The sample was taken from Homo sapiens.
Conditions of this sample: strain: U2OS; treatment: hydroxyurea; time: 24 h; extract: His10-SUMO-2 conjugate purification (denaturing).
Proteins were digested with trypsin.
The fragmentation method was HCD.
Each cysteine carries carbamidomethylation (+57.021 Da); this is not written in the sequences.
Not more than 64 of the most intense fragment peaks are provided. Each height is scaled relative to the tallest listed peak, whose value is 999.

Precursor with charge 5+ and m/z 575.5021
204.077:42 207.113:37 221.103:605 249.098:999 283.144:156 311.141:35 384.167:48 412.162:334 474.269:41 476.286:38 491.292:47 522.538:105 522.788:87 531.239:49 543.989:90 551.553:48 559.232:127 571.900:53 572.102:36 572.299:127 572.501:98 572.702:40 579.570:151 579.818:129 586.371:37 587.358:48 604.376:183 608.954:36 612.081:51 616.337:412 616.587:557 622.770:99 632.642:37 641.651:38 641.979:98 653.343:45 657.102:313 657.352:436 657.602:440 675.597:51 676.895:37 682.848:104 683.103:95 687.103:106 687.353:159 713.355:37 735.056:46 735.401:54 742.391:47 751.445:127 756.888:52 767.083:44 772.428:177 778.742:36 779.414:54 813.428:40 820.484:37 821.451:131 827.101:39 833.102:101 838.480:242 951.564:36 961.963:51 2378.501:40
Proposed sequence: [Gln->pyro-Glu]-QHYFIDRDGEIFRYVLSFLRTSK (0.90)
Modifications: cyclisation to pyroglutamate on the N-terminus
Chemical formula: C134H197N35O36
Calculated monoisotopic mass: 2872.4660 Da
Error: +2.8 ppm
Share of listed intensity explained: 47%
Bond coverage: 9 of 22
Protein: BTB/POZ domain-containing protein KCTD15 (KCTD15, Q96SI1)
Position in protein: 99-121
Species: Homo sapiens
Observed mass: 2872.474 Da
Stretches of unproven order: Q1-H2, I5-E10, I11-V15, R20-K23
Matched peaks:
249.098,b2+
221.103,a2+
412.162,b3+
838.480,y7+
604.376,y5+
772.428,y19+++
283.144,internal YF-CO
821.451,y20+++
751.445,y6+
559.232,b4+
622.770,b10++
543.989,y13+++
571.900,prec-H2O^5
961.963,b15++
531.239,a4+
587.358,y5-NH3+
384.167,a3+
491.292,y4+
474.269,y4-NH3+
641.651,b15+++
476.286,y8++
586.371,y5-H2O+
676.895,y11-NH3++
951.564,y8+
572.102,prec-NH3^5
311.141,internal YF